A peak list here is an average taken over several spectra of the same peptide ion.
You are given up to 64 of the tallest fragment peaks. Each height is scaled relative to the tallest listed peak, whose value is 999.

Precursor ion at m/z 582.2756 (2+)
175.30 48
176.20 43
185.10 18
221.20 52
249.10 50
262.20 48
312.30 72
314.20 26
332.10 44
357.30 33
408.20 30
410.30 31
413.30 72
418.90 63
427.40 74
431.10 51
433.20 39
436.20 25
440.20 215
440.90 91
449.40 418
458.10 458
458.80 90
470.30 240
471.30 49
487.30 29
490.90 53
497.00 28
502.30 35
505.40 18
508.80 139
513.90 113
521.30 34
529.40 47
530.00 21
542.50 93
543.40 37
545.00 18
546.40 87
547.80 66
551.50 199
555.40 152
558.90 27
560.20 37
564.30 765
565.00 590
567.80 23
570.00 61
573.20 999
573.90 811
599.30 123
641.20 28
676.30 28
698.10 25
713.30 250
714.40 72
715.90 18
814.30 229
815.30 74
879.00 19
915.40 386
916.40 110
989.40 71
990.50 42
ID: FTTTNEGTHR (99%)
Modifications: none
Explained intensity: 56%
Bond coverage: 9 of 9
From protein: Uncharacterized membrane protein C16E9.09c (SPBC16E9.09c, O14324)
Residues: 93-102
Taxon: Schizosaccharomyces pombe
Stretches of unproven order: none
Peaks accounted for:
* 175.30 = y_1
* 221.20 = a_2
* 249.10 = b_2
* 312.30 = y_2
* 332.10 = b_3-H2O
* 357.30 = y_6(2+)
* 413.30 = y_3
* 433.20 = b_4-H2O
* 449.40 = y_8-H2O(2+)
* 458.10 = y_8(2+)
* 470.30 = y_4
* 471.30 = y_4 13C
* 508.80 = y_9(2+)
* 565.00 = b_5
* 573.20 = parent-H2O(2+)
* 599.30 = y_5
* 676.30 = b_6-H2O
* 713.30 = y_6
* 714.40 = y_6 13C
* 814.30 = y_7
* 815.30 = y_7 13C
* 915.40 = y_8
* 916.40 = y_8 13C
* 989.40 = b_9
* 990.50 = b_9 13C

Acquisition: The sample was sourced from Schizosaccharomyces pombe. These are CID spectra. Fragments were measured at unit resolution, so match them within 0.5 m/z.